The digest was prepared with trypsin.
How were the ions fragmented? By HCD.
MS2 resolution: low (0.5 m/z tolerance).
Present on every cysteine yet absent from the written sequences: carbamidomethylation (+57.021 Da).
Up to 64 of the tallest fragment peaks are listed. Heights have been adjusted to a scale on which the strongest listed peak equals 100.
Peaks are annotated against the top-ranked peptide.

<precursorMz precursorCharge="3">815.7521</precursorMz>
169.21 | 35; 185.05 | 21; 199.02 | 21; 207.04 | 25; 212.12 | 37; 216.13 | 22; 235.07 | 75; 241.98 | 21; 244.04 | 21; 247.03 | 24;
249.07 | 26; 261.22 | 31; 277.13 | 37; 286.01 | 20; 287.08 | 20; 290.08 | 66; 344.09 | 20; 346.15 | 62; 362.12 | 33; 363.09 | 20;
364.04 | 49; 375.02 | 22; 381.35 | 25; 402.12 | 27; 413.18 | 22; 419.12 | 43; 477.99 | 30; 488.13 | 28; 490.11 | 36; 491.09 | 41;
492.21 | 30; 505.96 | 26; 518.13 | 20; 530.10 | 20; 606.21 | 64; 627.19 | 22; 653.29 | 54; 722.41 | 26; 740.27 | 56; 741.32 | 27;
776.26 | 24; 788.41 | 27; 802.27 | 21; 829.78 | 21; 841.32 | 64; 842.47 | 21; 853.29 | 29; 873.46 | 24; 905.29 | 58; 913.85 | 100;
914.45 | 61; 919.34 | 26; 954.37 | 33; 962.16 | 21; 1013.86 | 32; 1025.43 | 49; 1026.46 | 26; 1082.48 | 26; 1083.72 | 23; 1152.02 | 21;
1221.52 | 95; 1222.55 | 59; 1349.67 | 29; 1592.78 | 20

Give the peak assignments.
mz,ion
261.22,y2
362.12,y3
490.11,y4
653.29,y5
740.27,y6
841.32,y7
954.37,y8
1025.43,y9
1221.52,y11
1349.67,y12
1592.78,y14
913.85,y16^2
1013.86,y18^2
1152.02,y20^2
290.08,b2
419.12,b3
853.29,b7
244.04,y2-NH3
344.09,y3-H2O
488.13,b4-H2O
741.32,y6 iso1
842.47,y7 iso1
1026.46,y9 iso1
1222.55,y11 iso1

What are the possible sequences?
[+43.0058]-VFESLPHENKPVALTSYQTNK
Reliability: fairly high

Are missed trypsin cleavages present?
Zero.

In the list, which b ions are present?
b2, b3 and b7.

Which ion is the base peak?
mz=913.85; ion=y16^2; description=the last 16 residues (PHENKPVALTSYQTNK), charge 2+